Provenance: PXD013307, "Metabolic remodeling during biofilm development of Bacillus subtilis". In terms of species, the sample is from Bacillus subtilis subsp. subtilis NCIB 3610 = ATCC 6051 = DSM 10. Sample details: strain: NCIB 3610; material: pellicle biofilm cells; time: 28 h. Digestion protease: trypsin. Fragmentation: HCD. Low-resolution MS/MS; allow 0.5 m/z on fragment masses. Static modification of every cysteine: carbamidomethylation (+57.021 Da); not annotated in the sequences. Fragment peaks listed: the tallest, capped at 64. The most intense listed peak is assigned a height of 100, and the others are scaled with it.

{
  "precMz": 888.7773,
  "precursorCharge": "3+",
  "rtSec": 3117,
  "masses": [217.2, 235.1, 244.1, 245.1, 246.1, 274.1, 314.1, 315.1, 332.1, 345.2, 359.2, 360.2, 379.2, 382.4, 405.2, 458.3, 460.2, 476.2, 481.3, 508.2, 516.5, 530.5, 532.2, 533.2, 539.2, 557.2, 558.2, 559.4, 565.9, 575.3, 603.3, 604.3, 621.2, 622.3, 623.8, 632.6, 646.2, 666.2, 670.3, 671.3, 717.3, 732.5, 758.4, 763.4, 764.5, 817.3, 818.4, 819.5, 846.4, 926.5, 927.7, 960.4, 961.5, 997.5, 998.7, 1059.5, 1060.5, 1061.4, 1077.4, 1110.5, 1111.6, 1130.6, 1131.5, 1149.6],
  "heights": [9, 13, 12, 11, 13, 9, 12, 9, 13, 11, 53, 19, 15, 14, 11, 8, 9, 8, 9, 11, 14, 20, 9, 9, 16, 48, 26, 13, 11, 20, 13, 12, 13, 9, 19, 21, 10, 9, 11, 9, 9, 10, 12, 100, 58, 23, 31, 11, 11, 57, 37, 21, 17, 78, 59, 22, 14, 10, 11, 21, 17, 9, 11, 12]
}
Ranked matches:
1. IQHPVAAENVFGMCIAYPNTYIR - 99%
Elemental formula: C120H182N32O33S2 | Explained intensity: 58% | Protein: Uncharacterized protein YfmG (yfmG, O34722) | Location: 52-74 | Organism: Bacillus subtilis
Ion assignments: 359.2 [b7++] | 379.2 [b3+] | 382.4 [y6++] | 476.2 [b4+] | 530.5 [b10++] | 557.2 [b5-H2O+] | 575.3 [b5+] | 632.6 [b12++] | 646.2 [b6+] | 666.2 [y5+] | 717.3 [b7+] | 763.4 [y6+] | 764.5 [y6+ M+1] | 818.4 [a8+] | 846.4 [b8+] | 926.5 [y7+] | 960.4 [b9+] | 997.5 [y8+] | 998.7 [y8+ M+1] | 1059.5 [b10+] | 1060.5 [b10+ M+1] | 1110.5 [y9+] | 1111.6 [y9+ M+1]